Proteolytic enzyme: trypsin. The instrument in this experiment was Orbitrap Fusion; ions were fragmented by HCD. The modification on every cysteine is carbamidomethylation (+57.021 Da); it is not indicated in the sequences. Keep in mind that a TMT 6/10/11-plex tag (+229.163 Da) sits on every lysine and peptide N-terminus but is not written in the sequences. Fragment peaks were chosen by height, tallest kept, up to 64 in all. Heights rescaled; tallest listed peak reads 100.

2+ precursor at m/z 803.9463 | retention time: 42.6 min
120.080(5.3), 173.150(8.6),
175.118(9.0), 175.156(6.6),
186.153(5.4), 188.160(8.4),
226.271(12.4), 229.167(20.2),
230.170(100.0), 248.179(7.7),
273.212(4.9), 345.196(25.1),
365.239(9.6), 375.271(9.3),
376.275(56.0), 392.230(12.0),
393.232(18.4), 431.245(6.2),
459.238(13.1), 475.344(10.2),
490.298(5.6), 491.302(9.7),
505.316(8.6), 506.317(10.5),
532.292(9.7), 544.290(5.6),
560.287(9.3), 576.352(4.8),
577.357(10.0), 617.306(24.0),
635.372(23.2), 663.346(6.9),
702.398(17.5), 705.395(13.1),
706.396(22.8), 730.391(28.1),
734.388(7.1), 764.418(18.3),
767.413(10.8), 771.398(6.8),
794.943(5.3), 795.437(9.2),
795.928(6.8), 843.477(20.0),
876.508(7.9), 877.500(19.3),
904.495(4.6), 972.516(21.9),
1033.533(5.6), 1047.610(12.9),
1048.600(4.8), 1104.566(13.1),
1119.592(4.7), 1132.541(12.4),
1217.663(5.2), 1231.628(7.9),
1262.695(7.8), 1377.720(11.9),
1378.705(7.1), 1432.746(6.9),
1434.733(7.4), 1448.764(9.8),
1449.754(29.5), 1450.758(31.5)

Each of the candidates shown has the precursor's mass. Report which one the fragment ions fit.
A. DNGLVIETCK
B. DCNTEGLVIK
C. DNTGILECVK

Candidate C, DNTGILECVK. b and y ions matched: 5 for A, 4 for B and 16 for C.

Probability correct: 0.99
Marked peaks: tag ion = 230.17, b1 = 345.20, y1 = 376.28, a2 = 431.25, b2 = 459.24, y2 = 475.34, a3 = 532.29, b3 = 560.29, b4 = 617.31, y3 = 635.37, a5 = 702.40, b5 = 730.39, y4 = 764.42, prec-H2O 2+ = 794.94, prec-NH3 2+ = 795.44, b6 = 843.48, y5 = 877.50, b7 = 972.52, y7 = 1047.61, b8 = 1132.54, b9 = 1231.63, y9 = 1262.70